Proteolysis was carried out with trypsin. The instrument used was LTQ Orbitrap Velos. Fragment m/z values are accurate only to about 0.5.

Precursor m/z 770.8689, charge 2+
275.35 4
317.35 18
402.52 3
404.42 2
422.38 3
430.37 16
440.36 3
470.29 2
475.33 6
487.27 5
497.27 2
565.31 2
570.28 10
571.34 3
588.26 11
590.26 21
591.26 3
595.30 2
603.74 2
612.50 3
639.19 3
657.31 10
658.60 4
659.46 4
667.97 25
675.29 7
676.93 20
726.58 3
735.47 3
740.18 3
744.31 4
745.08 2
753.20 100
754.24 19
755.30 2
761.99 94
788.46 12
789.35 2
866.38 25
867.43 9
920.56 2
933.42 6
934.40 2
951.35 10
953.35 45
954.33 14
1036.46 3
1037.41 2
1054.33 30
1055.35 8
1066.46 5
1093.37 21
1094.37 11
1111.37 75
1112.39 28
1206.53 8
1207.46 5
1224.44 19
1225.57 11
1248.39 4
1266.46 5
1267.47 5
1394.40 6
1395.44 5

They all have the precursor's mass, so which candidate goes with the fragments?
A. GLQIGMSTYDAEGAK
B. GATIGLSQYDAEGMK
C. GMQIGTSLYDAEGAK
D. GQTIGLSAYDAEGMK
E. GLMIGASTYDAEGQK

The answer is GMQIGTSLYDAEGAK, option C.

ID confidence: confident, 99%
Identified fragments:
275.35,y3
317.35,b3
430.37,b4
470.29,b5-NH3
475.33,y5
487.27,b5
570.28,b6-H2O
588.26,b6
590.26,y6
591.26,y6 isotope
657.31,b7-H2O
667.97,y13-H2O++
675.29,b7
676.93,y13++
753.20,y7
754.24,y7 isotope
761.99,precursor-H2O++
788.46,b8
789.35,b8 isotope
866.38,y8
867.43,y8 isotope
933.42,b9-H2O
951.35,b9
953.35,y9
954.33,y9 isotope
1036.46,y10-H2O
1054.33,y10
1055.35,y10 isotope
1066.46,b10
1093.37,y11-H2O
1094.37,y11-H2O isotope
1111.37,y11
1112.39,y11 isotope
1206.53,y12-H2O
1224.44,y12
1225.57,y12 isotope
1248.39,b12-H2O
1266.46,b12
1267.47,b12 isotope
1394.40,b14
1395.44,b14 isotope